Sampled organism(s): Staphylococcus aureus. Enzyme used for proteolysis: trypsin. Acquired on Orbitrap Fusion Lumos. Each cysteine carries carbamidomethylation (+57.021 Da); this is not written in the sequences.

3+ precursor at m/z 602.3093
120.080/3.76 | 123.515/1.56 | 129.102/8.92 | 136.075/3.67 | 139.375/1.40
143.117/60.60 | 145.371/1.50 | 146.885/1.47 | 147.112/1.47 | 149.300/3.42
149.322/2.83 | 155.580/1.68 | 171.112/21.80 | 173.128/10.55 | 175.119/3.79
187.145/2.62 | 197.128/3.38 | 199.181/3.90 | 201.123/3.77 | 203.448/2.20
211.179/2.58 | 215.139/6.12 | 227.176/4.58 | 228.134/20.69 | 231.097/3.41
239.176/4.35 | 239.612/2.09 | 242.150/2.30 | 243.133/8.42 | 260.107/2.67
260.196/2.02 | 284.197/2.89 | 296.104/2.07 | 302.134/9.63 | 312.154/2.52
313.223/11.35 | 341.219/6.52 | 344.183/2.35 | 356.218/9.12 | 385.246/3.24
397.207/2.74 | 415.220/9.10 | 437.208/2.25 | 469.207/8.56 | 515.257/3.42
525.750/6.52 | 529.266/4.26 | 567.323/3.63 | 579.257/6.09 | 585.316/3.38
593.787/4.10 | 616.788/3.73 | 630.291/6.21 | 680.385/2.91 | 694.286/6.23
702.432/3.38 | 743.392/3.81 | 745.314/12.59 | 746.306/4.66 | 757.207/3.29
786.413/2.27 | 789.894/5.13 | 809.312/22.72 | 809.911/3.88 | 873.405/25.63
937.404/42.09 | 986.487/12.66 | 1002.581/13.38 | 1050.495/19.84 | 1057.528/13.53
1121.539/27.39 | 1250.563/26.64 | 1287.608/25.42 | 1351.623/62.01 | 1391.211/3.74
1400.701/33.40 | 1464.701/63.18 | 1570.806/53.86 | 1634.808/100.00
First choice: GLGLLTEAIKDDQM(ox)ER
Confidence: confident
Could also be: none in contention
Bond coverage: 12 of 15; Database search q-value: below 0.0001; Measured neutral mass: 1803.906 Da; Stretches of unproven order: G1-L2, Q13-E15
Labelled peaks: {"a(2)": 143.117, "b(2)": 171.112, "y(1)": 175.119, "LT-CO internal": 187.145, "LT-H2O internal": 197.128, "LL-CO internal": 199.181, "LT internal": 215.139, "LL internal": 227.176, "b(3)": 228.134, "TE internal": 231.097, "LGL internal": 284.197, "TEA internal": 302.134, "a(4)": 313.223, "b(4)": 341.219, "LTE internal": 344.183, "GLLT internal": 385.246, "LTEA internal": 415.220, "y(7)-CH4SO²⁺": 437.208, "y(7)²⁺": 469.207, "y(4)-CH4SO": 515.257, "y(8)²⁺": 525.750, "y(4)": 579.257, "y(10)-H2O²⁺": 616.788, "y(5)": 694.286, "y(6)-CH4SO": 745.314, "y(6)": 809.312, "y(7)-CH4SO": 873.405, "y(7)": 937.404, "y(8)-CH4SO": 986.487, "y(8)": 1050.495, "y(9)-CH4SO": 1057.528, "y(9)": 1121.539, "y(10)": 1250.563, "y(11)": 1351.623, "y(12)-CH4SO": 1400.701, "y(12)": 1464.701, "y(14)-CH4SO": 1570.806, "y(14)": 1634.808}